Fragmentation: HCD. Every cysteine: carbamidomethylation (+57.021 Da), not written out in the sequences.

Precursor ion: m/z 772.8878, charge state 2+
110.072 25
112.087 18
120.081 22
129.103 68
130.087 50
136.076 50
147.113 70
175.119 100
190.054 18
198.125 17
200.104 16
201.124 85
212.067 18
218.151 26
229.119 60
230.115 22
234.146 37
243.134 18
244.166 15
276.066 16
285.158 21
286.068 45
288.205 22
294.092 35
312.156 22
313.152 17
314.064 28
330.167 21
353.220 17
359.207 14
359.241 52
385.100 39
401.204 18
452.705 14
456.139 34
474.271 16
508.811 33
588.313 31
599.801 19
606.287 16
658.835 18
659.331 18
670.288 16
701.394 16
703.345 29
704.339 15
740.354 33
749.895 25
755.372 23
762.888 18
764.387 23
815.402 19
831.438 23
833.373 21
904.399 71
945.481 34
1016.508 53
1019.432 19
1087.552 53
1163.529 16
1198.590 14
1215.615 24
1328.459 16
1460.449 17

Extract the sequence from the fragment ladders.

The precursor appears at m/z 772.8878 with charge 2+; its neutral mass is 1543.761 Da.

y ions: C-terminus first, starting mass water plus a proton (19.018):
y1 175.119: +156.101 = R
y2 288.205: +113.086 = L/I
y3 359.241: +71.036 = A
y4 474.271: +115.030 = D
y5 588.313: +114.042 = N
y6 703.345: +115.032 = possibly D
y7 831.438: +128.093 = K
y8 945.481: +114.043 = N
y9 1016.508: +71.027 = A
y10 1087.552: +71.044 = A
y11 1215.615: +128.063 = Q
Difference between MH+ and the last y ion: 329.15 = a gap that this step does not resolve

b ladder from the N-terminus, baseline proton = 1.007:
b2 229.119: +228.112 = a gap that fits D + L/I, or E + V, or M + P (order open)
b3 330.167: +101.048 = T

So far the sequence reads {228.112}TQAANK{115.032}NDALR, with masses in place of the unread parts. L stands for leucine or isoleucine, which have the same mass.

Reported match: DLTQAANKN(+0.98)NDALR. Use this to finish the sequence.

DL weighs 228.111, for the gap of 228.112.
N(+0.98) weighs 115.027, for the gap of 115.032.
The whole peptide comes to 1543.759 Da, against 1543.761 measured.

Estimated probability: 85%
Also possible: DLTQAANKNN(+0.98)DALR [10%]
Matched peaks under the best match: imm. R-NH3 (112.087), y(1) (175.119), a(2) (201.124), b(2) (229.119), y(2) (288.205), b(3)-H2O (312.156), b(3) (330.167), y(3) (359.241), y(4) (474.271), y(5) (588.313), y(11)-NH3++ (599.801), y(12)++ (658.835), y(12)++ 13C (659.331), y(6) (703.345), p-NH3++ (764.387), y(7) (831.438), y(8) (945.481), y(9) (1016.508), y(10) (1087.552), y(11)-NH3 (1198.590), y(11) (1215.615)